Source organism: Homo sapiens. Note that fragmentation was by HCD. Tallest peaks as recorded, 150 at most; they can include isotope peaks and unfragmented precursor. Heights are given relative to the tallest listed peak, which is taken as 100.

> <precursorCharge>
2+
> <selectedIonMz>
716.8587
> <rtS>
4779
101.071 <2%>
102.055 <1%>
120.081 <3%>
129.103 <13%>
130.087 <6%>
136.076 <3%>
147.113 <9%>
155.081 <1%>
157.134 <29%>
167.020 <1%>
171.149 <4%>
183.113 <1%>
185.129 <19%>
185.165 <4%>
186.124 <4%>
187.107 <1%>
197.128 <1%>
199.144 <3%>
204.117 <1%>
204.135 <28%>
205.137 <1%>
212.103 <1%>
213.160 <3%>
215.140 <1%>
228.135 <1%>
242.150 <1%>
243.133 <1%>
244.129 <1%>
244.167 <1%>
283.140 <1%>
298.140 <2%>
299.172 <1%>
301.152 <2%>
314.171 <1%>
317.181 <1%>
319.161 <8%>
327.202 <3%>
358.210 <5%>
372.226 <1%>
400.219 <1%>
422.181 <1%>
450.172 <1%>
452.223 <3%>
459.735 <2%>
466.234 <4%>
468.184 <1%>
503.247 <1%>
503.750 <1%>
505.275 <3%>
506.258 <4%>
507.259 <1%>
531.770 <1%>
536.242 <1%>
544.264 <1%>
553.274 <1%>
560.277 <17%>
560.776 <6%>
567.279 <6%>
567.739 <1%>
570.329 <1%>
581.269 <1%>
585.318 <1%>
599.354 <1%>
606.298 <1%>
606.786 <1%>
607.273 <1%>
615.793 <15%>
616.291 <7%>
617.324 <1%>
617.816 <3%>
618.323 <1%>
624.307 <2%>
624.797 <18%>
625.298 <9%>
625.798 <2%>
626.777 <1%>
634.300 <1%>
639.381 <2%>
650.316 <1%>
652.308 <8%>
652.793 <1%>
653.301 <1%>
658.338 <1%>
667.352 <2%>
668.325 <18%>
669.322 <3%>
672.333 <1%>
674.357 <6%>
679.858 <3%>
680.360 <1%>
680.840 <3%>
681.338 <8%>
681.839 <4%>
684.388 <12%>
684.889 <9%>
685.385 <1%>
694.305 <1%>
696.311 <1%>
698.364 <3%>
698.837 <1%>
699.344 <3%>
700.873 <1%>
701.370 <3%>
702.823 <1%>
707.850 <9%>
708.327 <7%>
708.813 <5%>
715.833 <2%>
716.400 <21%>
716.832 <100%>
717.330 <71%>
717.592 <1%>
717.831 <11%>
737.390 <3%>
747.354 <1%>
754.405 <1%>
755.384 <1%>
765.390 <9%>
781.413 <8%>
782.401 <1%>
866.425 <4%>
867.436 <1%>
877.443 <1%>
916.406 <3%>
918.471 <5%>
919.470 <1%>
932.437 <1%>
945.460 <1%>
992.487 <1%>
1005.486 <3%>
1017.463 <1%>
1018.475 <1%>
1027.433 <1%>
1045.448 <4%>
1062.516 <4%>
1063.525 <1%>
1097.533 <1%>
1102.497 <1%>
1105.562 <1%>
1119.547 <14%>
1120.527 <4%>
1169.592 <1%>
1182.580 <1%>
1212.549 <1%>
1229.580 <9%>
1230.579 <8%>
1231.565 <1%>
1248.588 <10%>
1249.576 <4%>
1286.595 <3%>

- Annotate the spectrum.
  147.113 (y1 +K); 204.135 (y2 +G); 319.161 (y3 +D); 466.234 (y4 +F); 567.279 (y5 +T); 668.325 (y6 +T); 781.413 (y7 +I); 918.471 (y8 +H); 459.735 (y8++); 503.247 (y9++ +S); 1062.516 (y10 +G); 531.770 (y10++); 1119.547 (y11 +G); 560.277 (y11++); 1248.588 (y12 +E); 624.797 (y12++); 681.338 (y13++ +L); 185.129 (b2 +AL); 314.171 (b3 +E); 652.308 (b7); 765.390 (b8 +I); 866.425 (b9 +T); 1229.580 (b12 +TFD); 1286.595 (b13 +G); 129.103 (y1-H2O); 130.087 (y1-NH3); 186.124 (y2-H2O); 187.107 (y2-NH3); 301.152 (y3-H2O); 650.316 (y6-H2O); 1231.565 (y12-NH3); 615.793 (y12-H2O++); 672.333 (y13-H2O++); 634.300 (b7-H2O); 606.298 (b12-H2O++); 157.134 (a2); 624.307 (a7); 737.390 (a8); 707.850 (precursor-H2O++); 197.128 (IT-H2O internal); 215.140 (IT internal); 243.133 (LE internal); 102.055 (immonium E); 120.081 (immonium F); 205.137 (y2 M+1); 503.750 (y9++ M+1); 560.776 (y11++ M+1); 616.291 (y12-H2O++ M+1); 625.298 (y12++ M+1); 625.798 (y12++ M+2); 681.839 (y13++ M+1); 867.436 (b9 M+1); 919.470 (y8 M+1); 1063.525 (y10 M+1); 1230.579 (b12 M+1)

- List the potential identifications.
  {"ALEGGSHITTFDGK": "near certain, 99%"}

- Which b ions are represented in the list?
  b2, b3, b7, b8, b9, b12 and b13.

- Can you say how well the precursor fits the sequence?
  Calculation gives m/z 716.8570, hence an error of +2.4 ppm.

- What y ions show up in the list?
  y1, y2, y3, y4, y5, y6, y7, y8, y9, y10, y11, y12 and y13.

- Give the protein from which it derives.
  Mucin-2 (MUC2, Q02817), residues 392 to 405.